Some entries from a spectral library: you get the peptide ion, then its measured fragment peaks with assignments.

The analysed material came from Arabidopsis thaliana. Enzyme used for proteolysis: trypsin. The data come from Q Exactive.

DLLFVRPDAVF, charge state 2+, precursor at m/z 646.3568
539.2897	7	?
566.3098	30	?
686.3661	11	y6-H2O
704.3755	10	y6
744.4409	11	b6
799.4486	21	?
803.4368	44	y7
872.5007	8	?
898.5059	17	?
950.5115	100	y8
956.5190	48	b8
1027.5583	67	b9
1063.5947	43	y9
1098.6241	33	a10
1126.6227	32	b10
Match confidence: 0.99

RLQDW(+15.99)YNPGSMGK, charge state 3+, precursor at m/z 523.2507
414.2604	8	?
422.2089	14	y4
479.2279	20	y5
502.2625	6	?
513.2822	98	b4
519.2306	11	y9-H2O^2
558.2734	12	y6-H2O
576.2813	100	y6
590.3168	7	?
611.3410	12	?
669.3688	10	?
690.3306	20	y7
697.3395	14	b5-H2O
715.3533	95	b5
744.3691	10	?
758.4224	13	?
850.4210	20	a6
878.4219	32	b6
992.4599	22	b7
Match confidence: 0.90

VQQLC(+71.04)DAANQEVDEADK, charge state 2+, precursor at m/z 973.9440
356.1976	24	b3
462.2173	6	y4
469.2755	6	b4
514.1990	3	?
531.2275	2	int(QLC(+71.04)D)
577.2488	17	y5
585.2376	3	?
656.2670	2	?
676.3246	11	y6
787.3414	2	y7-H2O
805.3606	10	y7
851.3770	13	y15-H2O^2
915.3981	10	y8-H2O
933.4293	3	y8
964.5158	3	?
1047.4550	22	y9
1118.5010	32	y10
1189.5316	26	y11
1304.5629	50	y12
1478.6149	100	y13
1591.6995	62	y14
1702.7251	19	y15-NH3
1719.7511	20	y15
Match confidence: 0.90

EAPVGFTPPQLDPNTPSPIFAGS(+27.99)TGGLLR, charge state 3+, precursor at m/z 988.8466
365.2191	4	?
393.2062	13	?
436.2621	3	?
454.2109	4	?
464.2856	2	?
484.2519	3	?
492.2825	2	?
502.2731	4	?
515.3303	1	y5
551.2820	25	int(PPQLD)
560.3046	2	y11^2
583.2859	1	b6-H2O
594.3444	2	?
601.3032	5	b6
608.8401	9	y12^2
616.3804	1	y6
652.3365	4	?
666.3258	1	?
674.3525	1	a7
684.3444	4	b7-H2O
689.3536	2	?
700.8840	6	y14^2
702.3472	10	b7
731.4033	2	y7
742.4048	6	y15-H2O^2
751.9037	1	?
762.3801	4	?
766.3666	2	?
788.4329	18	y8
802.4323	2	?
813.4597	1	?
819.4337	5	?
824.4423	1	?
831.4694	3	?
835.4294	1	?
845.4176	4	?
847.9431	4	y17-H2O^2
856.9528	6	y17^2
859.4637	17	y9
863.4283	7	?
873.4675	5	?
905.9515	1	y18-NH3^2
924.4792	2	?
978.5367	4	?
986.5418	3	?
1006.5359	34	y10
1029.4941	2	?
1047.5153	4	?
1052.5465	7	?
1084.0583	2	?
1087.6035	5	?
1109.0886	5	?
1119.6230	8	y11
1123.0891	24	y22-H2O^2
1132.0955	55	y22^2
1138.5955	2	?
1182.6261	3	y23^2
1188.6858	4	?
1216.6744	37	y12
1252.6260	4	b12
1257.6653	4	?
1303.6989	11	y13
1354.7487	7	?
1372.7584	7	?
1400.7577	90	y14
1484.7998	100	y15-NH3
1501.7959	6	y15
1694.8876	12	y17-H2O
1712.8998	40	y17
Match confidence: 0.90